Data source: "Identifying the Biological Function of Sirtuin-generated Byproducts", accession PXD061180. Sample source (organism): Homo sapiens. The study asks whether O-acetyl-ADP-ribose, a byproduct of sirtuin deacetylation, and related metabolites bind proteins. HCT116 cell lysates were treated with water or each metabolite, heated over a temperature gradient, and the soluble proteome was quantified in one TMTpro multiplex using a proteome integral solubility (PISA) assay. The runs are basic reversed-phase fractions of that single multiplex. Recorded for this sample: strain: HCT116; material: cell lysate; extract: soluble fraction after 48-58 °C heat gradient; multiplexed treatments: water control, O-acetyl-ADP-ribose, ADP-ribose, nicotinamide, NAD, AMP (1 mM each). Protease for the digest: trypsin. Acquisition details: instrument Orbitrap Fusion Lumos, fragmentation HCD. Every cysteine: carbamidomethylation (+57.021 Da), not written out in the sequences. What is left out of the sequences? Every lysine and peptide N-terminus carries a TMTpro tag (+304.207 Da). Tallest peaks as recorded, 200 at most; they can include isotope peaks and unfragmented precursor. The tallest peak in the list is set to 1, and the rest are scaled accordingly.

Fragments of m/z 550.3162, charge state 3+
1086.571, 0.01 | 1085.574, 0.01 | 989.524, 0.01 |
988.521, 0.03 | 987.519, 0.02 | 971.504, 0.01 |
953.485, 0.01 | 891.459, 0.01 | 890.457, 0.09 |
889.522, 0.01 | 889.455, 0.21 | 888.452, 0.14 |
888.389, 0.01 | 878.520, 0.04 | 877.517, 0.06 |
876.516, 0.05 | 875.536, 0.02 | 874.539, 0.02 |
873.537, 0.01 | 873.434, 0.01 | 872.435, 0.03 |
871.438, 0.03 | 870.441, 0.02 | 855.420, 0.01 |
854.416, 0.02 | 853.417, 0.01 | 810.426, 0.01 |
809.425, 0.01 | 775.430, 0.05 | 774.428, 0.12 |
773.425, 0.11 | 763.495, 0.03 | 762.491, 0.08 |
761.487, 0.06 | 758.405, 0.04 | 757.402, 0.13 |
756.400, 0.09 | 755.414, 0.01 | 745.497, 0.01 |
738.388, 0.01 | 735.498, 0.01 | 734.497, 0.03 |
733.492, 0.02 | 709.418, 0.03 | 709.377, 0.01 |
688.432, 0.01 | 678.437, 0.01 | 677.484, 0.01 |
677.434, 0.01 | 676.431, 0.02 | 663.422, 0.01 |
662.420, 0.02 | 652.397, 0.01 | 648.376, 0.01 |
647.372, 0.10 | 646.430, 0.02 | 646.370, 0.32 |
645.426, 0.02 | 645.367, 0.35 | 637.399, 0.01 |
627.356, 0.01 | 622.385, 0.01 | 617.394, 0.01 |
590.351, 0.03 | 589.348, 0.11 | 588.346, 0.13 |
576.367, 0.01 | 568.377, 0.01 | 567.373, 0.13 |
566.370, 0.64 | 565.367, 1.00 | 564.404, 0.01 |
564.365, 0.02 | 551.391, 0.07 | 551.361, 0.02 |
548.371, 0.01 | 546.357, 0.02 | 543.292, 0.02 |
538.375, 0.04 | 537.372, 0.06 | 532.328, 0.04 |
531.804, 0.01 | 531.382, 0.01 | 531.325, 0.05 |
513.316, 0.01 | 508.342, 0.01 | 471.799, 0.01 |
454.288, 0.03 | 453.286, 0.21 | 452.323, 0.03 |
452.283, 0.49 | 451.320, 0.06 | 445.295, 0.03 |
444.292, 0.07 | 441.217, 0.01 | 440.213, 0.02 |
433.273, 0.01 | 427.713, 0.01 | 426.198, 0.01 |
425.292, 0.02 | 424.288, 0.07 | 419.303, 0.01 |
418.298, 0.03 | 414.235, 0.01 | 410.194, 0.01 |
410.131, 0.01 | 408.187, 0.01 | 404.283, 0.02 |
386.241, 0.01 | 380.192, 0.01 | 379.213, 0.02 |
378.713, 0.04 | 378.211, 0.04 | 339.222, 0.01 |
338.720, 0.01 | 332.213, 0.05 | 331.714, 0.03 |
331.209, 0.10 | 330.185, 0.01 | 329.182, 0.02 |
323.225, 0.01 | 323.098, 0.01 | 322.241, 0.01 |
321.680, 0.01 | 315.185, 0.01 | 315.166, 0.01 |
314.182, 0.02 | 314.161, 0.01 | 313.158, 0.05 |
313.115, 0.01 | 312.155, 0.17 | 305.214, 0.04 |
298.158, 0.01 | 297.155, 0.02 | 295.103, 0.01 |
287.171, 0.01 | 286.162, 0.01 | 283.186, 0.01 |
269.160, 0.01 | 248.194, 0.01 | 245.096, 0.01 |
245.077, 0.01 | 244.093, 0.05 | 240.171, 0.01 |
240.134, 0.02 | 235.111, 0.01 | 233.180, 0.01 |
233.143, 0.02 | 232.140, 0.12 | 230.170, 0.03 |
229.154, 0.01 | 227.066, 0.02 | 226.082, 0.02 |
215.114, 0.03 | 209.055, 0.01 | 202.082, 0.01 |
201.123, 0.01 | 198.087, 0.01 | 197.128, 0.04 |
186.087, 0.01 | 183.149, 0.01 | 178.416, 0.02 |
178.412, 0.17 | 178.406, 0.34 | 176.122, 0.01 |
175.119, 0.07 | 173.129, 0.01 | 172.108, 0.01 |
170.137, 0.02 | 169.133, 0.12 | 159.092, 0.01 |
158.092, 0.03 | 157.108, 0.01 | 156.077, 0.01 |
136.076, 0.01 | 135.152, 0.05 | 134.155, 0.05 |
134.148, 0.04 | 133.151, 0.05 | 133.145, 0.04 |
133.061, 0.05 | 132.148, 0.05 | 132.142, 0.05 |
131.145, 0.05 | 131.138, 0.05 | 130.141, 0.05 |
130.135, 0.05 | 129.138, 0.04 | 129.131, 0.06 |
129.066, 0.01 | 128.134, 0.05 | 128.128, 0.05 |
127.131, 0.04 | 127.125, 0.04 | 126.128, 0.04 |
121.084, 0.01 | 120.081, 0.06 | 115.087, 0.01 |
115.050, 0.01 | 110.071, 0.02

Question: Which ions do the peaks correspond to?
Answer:
115.050 → internal-GG
120.081 → immonium F
121.084 → immonium F 13C
126.128 → reporter ion
127.125 → reporter ion
127.131 → reporter ion
128.128 → reporter ion
128.134 → reporter ion
129.131 → reporter ion
129.138 → reporter ion
130.135 → reporter ion
130.141 → reporter ion
131.138 → reporter ion
131.145 → reporter ion
132.142 → reporter ion
132.148 → reporter ion
133.145 → reporter ion
133.151 → reporter ion
134.148 → reporter ion
134.155 → reporter ion
135.152 → reporter ion
157.108 → y1-H2O
158.092 → y1-NH3
169.133 → internal-PV-CO
170.137 → internal-PV-CO 13C
173.129 → internal-SL-CO
175.119 → y1
176.122 → y1 13C
186.087 → internal-QG
197.128 → internal-PV
201.123 → internal-SL
202.082 → internal-GGS
215.114 → y2-NH3
232.140 → y2
233.143 → y2 13C
244.093 → internal-DQ
245.096 → internal-DQ 13C
286.162 → y6-NH3 2+
305.214 → intact tag
312.155 → internal-PVD
313.158 → internal-PVD 13C
314.161 → internal-PVD 13C2
314.182 → y3-NH3
315.166 → internal-GGSL
315.185 → y3-NH3 13C
331.209 → y3
378.211 → y8-H2O 2+
424.288 → a1
425.292 → a1 13C
440.213 → internal-PVDQ
441.217 → internal-PVDQ 13C
444.292 → y4
445.295 → y4 13C
452.283 → b1
453.286 → b1 13C
454.288 → b1 13C2
513.316 → y5-H2O
531.325 → y5
537.372 → a2
538.375 → a2 13C
565.367 → b2
566.370 → b2 13C
567.373 → b2 13C2
568.377 → b2 13C3
588.346 → y6
627.356 → y7-H2O
645.367 → y7
662.420 → b3
663.422 → b3 13C
733.492 → a4
755.414 → y8-H2O
756.400 → y8-NH3
761.487 → b4
773.425 → y8
870.441 → y9-H2O
876.516 → b5
888.452 → y9
987.519 → y10

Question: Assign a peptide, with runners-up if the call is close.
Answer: FLPVDQGGSLVGR, 99%